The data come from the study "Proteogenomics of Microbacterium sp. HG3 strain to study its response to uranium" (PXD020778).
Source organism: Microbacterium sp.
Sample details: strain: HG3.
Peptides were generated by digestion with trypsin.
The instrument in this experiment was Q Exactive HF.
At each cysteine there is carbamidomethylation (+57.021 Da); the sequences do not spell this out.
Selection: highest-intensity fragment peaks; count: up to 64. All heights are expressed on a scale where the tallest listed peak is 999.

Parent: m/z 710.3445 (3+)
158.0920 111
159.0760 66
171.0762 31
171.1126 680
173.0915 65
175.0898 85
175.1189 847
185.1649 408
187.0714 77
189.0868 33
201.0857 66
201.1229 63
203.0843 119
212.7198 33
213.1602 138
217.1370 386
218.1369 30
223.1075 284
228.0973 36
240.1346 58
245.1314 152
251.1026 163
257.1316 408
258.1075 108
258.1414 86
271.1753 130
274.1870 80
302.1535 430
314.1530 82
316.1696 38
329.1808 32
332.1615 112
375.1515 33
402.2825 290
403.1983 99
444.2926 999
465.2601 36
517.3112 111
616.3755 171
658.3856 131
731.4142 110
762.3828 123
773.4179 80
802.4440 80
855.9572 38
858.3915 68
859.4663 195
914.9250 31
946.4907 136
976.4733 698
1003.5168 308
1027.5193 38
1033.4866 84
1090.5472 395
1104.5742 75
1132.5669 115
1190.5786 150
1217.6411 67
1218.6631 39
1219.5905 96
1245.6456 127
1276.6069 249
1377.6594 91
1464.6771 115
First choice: VAMLSYSTGESGSGADVDKVR
Reliability: near certain
Other possibilities: none close
Mods: none; Chemical formula: C88H145N25O34S; Calculated monoisotopic mass: 2128.0106 Da; Explained intensity: 56%; Backbone bonds with an ion: 15 of 20; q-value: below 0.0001; Order not shown by the fragments: V1-A2, L4-S7, A15-D16
Fragment ions:
y1 +R	175.12
y2 +V	274.19
y3 +K	402.28
y4 +D	517.31
y5 +V	616.38
y7 +AD	802.44
y8 +G	859.47
y9 +S	946.49
y10 +G	1003.52
y11 +S	1090.55
y12 +E	1219.59
y13 +G	1276.61
y14 +T	1377.66
b2 +VA	171.11
b3 +M	302.15
y1-NH3	158.09
int. TG	159.08
int. ST-H2O	171.08
int. AM-CO	175.09
int. GE	187.07
int. ST	189.09
int. LS	201.12
int. AM	203.08
int. ML-CO	217.14
int. SY-CO	223.11
int. ML	245.13
int. SY	251.10
int. MLS-H2O	314.15
int. AML	316.17
int. MLS	332.16
int. STGE	375.15
int. AMLS	403.20
Likely co-fragmented peptide: VIYDRDVDGVLR [z=2] - b2 213.16, y4 444.29, y6 658.39, b6 762.38, y7 773.42, b8 976.47, b10 1132.57, b11 1245.65